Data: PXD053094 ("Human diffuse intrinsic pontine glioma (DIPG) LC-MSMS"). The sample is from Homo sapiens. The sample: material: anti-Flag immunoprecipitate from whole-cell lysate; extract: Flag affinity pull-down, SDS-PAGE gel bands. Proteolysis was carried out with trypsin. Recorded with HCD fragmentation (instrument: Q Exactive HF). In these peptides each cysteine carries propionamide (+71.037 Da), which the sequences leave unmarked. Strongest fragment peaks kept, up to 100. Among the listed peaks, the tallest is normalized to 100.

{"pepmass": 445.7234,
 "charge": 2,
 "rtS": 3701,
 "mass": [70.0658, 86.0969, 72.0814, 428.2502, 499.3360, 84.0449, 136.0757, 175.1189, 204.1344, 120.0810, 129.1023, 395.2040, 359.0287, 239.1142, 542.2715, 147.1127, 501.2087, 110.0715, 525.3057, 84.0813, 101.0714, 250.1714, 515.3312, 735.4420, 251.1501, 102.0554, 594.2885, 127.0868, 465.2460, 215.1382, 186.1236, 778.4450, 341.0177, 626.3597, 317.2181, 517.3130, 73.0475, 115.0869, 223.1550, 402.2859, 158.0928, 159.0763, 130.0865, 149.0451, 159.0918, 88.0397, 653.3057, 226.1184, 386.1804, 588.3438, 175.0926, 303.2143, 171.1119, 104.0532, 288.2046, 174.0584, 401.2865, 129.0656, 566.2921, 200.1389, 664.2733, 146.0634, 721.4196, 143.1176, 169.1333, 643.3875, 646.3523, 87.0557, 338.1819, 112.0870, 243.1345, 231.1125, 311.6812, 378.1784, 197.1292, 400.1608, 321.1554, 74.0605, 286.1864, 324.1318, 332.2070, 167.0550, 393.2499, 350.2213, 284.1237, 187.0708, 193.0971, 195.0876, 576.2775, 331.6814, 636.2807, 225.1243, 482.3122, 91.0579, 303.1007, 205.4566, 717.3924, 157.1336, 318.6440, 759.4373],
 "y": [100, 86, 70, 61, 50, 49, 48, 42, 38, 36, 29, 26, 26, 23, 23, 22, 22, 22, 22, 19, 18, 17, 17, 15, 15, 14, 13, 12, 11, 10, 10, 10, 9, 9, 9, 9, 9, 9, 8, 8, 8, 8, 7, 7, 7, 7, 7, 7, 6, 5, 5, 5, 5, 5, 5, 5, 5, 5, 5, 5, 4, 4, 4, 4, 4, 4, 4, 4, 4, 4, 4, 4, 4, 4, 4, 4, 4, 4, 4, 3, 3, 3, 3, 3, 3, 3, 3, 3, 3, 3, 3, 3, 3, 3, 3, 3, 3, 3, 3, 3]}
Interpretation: [+42.0106]-MEAGSVVR, good
Mods: acetylation on the N-terminus | Matched intensity: 17% | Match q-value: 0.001 | Taxon: Homo sapiens | Order taken from the database: G4-V7
Fragment annotation: y1 at 175.1189; y5 at 517.3130; y6 at 588.3438; y7 at 717.3924; b1 at 174.0584; b2 at 303.1007; y1-17 at 158.0928; a1 at 146.0634; immonium V at 72.0814; immonium E-18 at 84.0449; immonium E at 102.0554; immonium M at 104.0532; immonium R-17 at 112.0870